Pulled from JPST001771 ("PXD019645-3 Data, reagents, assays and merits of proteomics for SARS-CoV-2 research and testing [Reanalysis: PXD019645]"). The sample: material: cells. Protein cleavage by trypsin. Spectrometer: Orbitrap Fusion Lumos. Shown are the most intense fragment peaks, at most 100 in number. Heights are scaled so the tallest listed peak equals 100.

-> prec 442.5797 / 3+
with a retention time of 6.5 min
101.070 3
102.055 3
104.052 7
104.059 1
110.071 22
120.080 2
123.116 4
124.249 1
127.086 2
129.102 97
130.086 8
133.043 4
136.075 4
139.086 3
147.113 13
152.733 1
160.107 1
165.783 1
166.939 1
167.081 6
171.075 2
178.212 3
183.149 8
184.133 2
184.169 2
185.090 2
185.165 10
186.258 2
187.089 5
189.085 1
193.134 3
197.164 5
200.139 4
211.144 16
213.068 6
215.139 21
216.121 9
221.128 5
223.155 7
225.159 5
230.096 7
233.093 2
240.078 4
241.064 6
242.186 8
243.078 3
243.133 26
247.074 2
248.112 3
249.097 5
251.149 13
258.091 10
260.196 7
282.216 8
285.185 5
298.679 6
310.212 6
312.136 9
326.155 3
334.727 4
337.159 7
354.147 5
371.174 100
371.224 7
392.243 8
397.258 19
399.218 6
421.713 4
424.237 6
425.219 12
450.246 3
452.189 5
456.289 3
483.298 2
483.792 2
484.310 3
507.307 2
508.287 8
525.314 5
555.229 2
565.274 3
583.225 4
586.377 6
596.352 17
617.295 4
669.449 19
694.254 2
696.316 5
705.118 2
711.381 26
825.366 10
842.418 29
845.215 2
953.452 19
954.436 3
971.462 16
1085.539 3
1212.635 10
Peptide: LKLEMDAQHIK 0.99
Modified residues: none
Chemical formula: C58H100N16O17S
Calculated mass: 1324.7173 Da
Cleavages seen: 10 of 10
Neutral mass: 1324.717 Da
Interpreted peaks:
101.070,imm Q
102.055,imm E
104.052,imm M
110.071,imm H
129.102,y1-H2O
130.086,y1-NH3
147.113,y1
225.159,b2-NH3
242.186,b2
260.196,y2
298.679,y5²⁺
337.159,internal-AQH
397.258,y3
421.713,y7²⁺
450.246,internal-AQHI
452.189,internal-DAQH
484.310,b4
507.307,y4-H2O
508.287,y4-NH3
525.314,y4
596.352,y5
711.381,y6
842.418,y7
953.452,y8-H2O
954.436,y8-NH3
971.462,y8
1212.635,y10